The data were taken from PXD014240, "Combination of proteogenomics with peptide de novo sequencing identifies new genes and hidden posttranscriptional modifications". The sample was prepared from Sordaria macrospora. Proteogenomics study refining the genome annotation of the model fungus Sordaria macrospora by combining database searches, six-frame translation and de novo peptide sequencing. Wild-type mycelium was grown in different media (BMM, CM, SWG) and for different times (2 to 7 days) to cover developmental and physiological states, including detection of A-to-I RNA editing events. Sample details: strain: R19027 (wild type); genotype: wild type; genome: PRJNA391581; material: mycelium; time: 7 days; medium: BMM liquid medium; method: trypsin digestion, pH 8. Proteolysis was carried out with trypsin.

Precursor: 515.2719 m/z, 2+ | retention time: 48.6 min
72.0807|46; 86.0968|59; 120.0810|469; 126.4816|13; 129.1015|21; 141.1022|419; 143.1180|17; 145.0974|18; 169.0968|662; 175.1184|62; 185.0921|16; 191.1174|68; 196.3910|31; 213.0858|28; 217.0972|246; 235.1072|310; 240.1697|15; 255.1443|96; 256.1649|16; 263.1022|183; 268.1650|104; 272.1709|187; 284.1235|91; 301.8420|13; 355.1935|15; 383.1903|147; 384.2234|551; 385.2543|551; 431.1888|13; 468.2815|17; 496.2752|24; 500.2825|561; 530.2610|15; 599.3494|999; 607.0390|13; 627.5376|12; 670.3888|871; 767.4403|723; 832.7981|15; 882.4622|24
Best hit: FDPAVDIPR - 99%
Modifications: none
Calculated monoisotopic mass: 1028.5291 Da
Precursor mass error: +0.1 ppm
Bond coverage: 8 of 8
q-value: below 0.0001
Protein: laccase (SMACR_06098, A0A8S8ZT16)
Protein's organism: Sordaria macrospora
Termini: one end was not made by the enzyme
Order not shown by the fragments: none
Peak annotations:
* 72.08 = imm. V
* 86.10 = imm. L/I
* 120.08 = imm. F
* 141.10 = internal PA-CO
* 169.10 = internal PA
* 175.12 = y_1
* 185.09 = internal DP-CO
* 213.09 = internal DP
* 235.11 = a_2
* 255.14 = y_2-NH3
* 263.10 = b_2
* 268.17 = internal PAV
* 272.17 = y_2
* 284.12 = internal DPA
* 383.19 = internal DPAV
* 384.22 = y_7++
* 385.25 = y_3
* 431.19 = b_4
* 496.28 = internal PAVDI
* 500.28 = y_4
* 530.26 = b_5
* 599.35 = y_5
* 670.39 = y_6
* 767.44 = y_7
* 882.46 = y_8